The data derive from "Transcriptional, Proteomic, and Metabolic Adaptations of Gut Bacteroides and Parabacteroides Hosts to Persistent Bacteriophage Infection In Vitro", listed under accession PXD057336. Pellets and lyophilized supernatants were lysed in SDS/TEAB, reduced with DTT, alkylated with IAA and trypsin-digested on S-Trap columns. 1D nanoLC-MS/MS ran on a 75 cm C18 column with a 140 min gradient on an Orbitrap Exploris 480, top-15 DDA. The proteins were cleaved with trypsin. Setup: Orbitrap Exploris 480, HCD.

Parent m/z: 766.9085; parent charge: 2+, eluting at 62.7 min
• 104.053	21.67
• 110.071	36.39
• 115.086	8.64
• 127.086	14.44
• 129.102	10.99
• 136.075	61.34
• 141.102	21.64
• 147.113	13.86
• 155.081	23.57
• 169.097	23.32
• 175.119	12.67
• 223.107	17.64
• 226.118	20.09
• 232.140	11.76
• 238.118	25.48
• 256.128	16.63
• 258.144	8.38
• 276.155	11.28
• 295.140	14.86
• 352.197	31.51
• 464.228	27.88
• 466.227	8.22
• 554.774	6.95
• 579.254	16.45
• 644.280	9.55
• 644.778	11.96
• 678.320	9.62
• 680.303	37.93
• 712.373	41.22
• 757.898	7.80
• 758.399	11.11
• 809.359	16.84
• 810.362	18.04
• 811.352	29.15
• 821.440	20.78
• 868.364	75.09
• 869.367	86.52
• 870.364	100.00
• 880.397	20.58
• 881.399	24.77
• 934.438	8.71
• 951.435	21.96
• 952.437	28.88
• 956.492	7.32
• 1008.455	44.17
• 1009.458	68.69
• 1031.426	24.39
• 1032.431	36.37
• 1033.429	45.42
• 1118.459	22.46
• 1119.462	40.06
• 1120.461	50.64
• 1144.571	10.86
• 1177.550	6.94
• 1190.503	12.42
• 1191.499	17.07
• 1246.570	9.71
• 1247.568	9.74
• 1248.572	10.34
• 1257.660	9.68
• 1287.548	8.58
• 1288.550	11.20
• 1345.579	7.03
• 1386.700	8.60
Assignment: RLGNGVDPFSTIEK 90%
PTMs: none
Chemical formula: C67H109N19O22
Error: +1.9 ppm
Cleavages seen: 5 of 13
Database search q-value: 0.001
Protein match: Isoleucine--tRNA ligase (ileS, A0A6N2TT18)
Neutral mass: 1531.802 Da
Fragment matches: b7+ (712.373), y7+ (821.440), y1+ (147.113), y2+ (276.155), prec-NH3++ (758.399), y1-H2O+ (129.102), b11+ (1144.571), b12+ (1257.660), b13+ (1386.700), y2-H2O+ (258.144), prec-H2O++ (757.898), b9+ (956.492)
Probably mixed in: TLHPDNMAAGPASYGMTDTMGR (3+, m/z 765.34): y1+ (175.119), y2+ (232.140), b3+ (352.197), y4+ (464.228), y5+ (579.254), b6+ (678.320), y6+ (680.303), b7+ (809.359), y8+ (868.364), b8+ (880.397), b9+ (951.435), b10+ (1008.455), y9+ (1031.426), y10+ (1118.459)